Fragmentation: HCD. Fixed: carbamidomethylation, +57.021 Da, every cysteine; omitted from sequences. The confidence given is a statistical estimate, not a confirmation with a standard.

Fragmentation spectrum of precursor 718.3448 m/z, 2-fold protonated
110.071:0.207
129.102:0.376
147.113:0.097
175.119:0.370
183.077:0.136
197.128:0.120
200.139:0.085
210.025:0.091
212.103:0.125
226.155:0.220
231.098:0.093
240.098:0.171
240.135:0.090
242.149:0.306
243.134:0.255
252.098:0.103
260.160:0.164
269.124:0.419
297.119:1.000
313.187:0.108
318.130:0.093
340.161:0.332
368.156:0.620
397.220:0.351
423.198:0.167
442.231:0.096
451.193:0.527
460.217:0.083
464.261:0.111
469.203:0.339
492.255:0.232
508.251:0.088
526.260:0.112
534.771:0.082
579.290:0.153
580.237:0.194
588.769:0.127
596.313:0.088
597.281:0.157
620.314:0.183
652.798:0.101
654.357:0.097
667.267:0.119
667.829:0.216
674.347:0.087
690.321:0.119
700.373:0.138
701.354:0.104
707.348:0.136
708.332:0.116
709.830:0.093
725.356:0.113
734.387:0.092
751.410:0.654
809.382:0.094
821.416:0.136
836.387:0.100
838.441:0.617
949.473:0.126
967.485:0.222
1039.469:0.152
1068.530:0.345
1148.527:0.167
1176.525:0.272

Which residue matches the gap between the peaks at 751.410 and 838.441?
The gap equals 87.031 and corresponds to serine (S), which has a residue mass of 87.032.

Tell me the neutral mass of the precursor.
From (m/z − 1.00728) × 2 we get 1434.675 Da.

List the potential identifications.
(pyro)-QAGGATESPKEHQL - near certain

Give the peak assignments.
* 297.119 = b4
* 751.410 = y6
* 368.156 = b5
* 838.441 = y7
* 451.193 = b6-H2O
* 269.124 = a4
* 397.220 = y3
* 1068.530 = y9
* 469.203 = b6
* 340.161 = a5
* 242.149 = y2-H2O
* 1176.525 = b12
* 243.134 = y2-NH3
* 492.255 = internal-PKEH
* 967.485 = y8
* 226.155 = internal-PK
* 110.071 = H immonium
* 580.237 = b7-H2O
* 620.314 = internal-PKEHQ
* 240.098 = b3
* 1148.527 = a12
* 260.160 = y2
* 1039.469 = b11
* 821.416 = y7-NH3
* 183.077 = b2
* 588.769 = b12²⁺
* 949.473 = y8-H2O
* 212.103 = a3
* 667.267 = b8-H2O
* 526.260 = y4
* 313.187 = internal-SPK
* 652.798 = b13²⁺
* 654.357 = y5
* 442.231 = internal-ESPK
* 709.830 = p-NH3²⁺
* 231.098 = internal-TE
* 318.130 = internal-TES
* 734.387 = y6-NH3
* 508.251 = y4-H2O
* 534.771 = y9²⁺

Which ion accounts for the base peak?
The m/z 297.119 peak is b4, meaning the first 4 residues (QAGG), charge 1+.